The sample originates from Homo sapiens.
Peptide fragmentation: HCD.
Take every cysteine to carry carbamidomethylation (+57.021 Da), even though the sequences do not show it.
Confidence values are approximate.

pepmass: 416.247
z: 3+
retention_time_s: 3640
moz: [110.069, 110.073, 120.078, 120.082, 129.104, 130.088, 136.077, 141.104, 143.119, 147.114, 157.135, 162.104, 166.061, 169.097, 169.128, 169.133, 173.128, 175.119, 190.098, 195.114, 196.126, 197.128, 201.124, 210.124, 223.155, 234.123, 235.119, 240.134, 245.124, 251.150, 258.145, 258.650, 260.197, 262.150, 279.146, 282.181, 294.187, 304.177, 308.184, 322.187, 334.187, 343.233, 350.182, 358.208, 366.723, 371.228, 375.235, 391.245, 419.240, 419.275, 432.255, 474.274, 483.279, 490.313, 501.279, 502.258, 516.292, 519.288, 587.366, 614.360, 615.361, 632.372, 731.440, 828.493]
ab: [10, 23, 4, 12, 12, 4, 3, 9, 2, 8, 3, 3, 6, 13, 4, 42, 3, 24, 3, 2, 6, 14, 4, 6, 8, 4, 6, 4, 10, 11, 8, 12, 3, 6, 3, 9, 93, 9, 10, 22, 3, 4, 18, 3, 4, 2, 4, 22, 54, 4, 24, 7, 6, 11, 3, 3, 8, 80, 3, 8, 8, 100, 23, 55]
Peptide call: PAIHPVLSGLSR, confident, 99%
Modified residues: none; Intensity explained: 74%; Backbone bonds with an ion: 10 of 11
Matched peaks:
110.073  imm H
141.104  a2
169.097  b2
169.133  int. PV-CO
173.128  int. LS-CO
175.119  y1
197.128  int. PV
201.124  int. LS
210.124  b4++
223.155  int. IH-CO
235.119  int. HP
240.134  int. LSG-H2O
245.124  y2-NH3
251.150  int. IH
258.145  int. LSG
258.650  b5++
262.150  y2
282.181  b3
308.184  b6++
322.187  int. AIH
334.187  int. HPV
358.208  y3-NH3
371.228  int. LSGL
375.235  y3
391.245  a4
419.240  b4
432.255  y4
474.274  y9-H2O++
483.279  y9++
501.279  y5-H2O
502.258  y5-NH3
516.292  b5
519.288  y5
587.366  a6
614.360  y6-H2O
615.361  b6
632.372  y6
731.440  y7
828.493  y8